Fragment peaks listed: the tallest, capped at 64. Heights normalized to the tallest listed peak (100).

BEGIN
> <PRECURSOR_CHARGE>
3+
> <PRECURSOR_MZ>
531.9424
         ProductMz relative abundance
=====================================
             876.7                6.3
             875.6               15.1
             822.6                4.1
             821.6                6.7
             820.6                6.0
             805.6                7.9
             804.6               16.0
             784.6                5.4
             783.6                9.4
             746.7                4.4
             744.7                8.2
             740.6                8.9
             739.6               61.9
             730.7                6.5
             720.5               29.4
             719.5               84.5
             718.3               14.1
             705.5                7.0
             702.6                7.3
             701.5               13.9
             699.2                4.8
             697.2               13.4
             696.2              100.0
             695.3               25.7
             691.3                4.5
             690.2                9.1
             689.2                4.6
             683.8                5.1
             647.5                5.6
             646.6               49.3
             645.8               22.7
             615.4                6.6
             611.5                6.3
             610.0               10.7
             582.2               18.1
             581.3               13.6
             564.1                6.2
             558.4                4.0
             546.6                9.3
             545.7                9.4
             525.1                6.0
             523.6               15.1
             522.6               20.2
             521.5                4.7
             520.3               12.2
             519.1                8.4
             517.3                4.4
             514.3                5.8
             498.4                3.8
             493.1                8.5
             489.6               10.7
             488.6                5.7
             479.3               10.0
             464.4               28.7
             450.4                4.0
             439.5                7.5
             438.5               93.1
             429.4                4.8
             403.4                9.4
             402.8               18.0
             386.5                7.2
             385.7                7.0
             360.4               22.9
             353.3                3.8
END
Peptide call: ISM[Oxidation]PIM[Oxidation]VAPTAFQR, almost certain
Calculated mass: 1592.8055 Da
Precursor error: -0.1 ppm
Intensity explained: 39%
Cleavages seen: 6 of 13
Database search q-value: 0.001
Organism: Selaginella moellendorffii
Neutral mass: 1592.805 Da
Fragment assignments: 438.5 (b8^2), 719.5 (y6), 646.6 (b12^2), 720.5 (y6 13C), 360.4 (y6^2), 402.8 (b7^2), 804.6 (b7), 875.6 (b8), 701.5 (y6-18 or b13-18^2), 519.1 (y9^2), 805.6 (b7 13C), 705.5 (b6), 876.7 (b8 13C), 450.4 (y3), 558.4 (b5)

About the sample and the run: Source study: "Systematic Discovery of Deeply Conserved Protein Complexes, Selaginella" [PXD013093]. Derived from Selaginella moellendorffii. Experimental condition: run type: fraction series; material: green tissue; extract: native protein extract, size exclusion chromatography; fraction: SEC fraction 23. Digested with trypsin. Tandem mass spectra were obtained on Orbitrap Fusion Lumos. Fragment masses are of low resolution, good to about 0.5 m/z.